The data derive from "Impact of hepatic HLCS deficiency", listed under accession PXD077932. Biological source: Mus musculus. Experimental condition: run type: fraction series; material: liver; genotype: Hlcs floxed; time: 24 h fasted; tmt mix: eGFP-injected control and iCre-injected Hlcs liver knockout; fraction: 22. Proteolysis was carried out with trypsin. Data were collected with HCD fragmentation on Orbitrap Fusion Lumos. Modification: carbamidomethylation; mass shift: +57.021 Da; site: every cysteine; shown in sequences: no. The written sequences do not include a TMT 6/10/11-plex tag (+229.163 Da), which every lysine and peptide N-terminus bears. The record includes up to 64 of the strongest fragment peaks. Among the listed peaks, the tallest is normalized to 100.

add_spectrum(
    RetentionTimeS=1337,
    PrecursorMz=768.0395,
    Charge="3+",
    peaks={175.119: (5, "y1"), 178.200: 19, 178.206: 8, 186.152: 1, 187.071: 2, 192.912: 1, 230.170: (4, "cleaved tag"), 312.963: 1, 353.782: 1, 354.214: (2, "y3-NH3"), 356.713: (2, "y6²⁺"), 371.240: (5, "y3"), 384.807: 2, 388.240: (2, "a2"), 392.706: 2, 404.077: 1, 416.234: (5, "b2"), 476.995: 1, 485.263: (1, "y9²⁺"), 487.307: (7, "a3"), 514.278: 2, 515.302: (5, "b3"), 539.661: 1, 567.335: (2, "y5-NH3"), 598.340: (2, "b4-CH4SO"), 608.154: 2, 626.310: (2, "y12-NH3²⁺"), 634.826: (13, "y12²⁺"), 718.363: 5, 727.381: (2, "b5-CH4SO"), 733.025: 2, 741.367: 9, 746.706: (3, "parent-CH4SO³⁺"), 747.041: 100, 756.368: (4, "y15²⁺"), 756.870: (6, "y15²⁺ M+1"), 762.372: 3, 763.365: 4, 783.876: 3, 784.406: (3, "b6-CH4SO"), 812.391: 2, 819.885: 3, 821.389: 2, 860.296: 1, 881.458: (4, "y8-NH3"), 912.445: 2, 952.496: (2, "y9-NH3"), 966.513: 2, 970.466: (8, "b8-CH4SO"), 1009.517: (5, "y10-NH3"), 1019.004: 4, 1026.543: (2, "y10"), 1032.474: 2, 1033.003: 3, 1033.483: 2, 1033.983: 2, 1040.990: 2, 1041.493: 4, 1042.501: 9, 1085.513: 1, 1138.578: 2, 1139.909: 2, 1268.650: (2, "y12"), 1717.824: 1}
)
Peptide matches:
  GEVM(ox)EGADNQGAGEQGRPVR: 90%
Chemical formula: C89[13C]4H153N30[15N]O35S
Monoisotopic mass: 2301.0971 Da
Precursor error: -0.2 ppm
Cleavages seen: 9 of 19
Protein: Y-box-binding protein 1 (Ybx1, P62960)
Location: 213-232
Measured neutral mass: 2301.097 Da